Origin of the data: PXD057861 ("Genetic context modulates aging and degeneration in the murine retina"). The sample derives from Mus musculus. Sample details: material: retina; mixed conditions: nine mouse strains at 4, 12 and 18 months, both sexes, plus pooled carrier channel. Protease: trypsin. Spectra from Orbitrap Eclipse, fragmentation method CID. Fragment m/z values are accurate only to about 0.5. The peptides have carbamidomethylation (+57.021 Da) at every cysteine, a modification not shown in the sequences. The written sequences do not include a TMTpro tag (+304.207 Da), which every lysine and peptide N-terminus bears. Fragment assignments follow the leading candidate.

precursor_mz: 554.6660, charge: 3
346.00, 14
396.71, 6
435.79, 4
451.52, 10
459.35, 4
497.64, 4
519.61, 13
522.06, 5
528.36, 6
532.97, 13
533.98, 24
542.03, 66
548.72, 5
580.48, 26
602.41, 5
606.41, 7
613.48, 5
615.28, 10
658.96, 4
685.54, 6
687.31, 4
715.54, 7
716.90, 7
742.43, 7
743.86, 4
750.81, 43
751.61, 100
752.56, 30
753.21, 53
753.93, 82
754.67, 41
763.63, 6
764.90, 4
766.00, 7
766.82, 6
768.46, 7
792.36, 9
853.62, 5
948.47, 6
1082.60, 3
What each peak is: 451.52 (y1 +K), 580.48 (y2 +E), 792.36 (y4 +PD), 396.71 (y4^2+), 615.28 (y8^2+), 435.79 (b5^2+), 1082.60 (b7 +PD), 542.03 (b7^2+), 685.54 (b3-17), 853.62 (b5-17), 532.97 (b7-18^2+)
Call: QRLPAPDEK
Estimated probability: 98%
Chemical formula: C61[13C]14H126N16[15N]4O21 | Precursor mass error: +0.3 ppm | Matched intensity: 24% | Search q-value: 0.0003 | Measured neutral mass: 1660.976 Da | Residues whose order the peaks leave open: R2-A5, P6-D7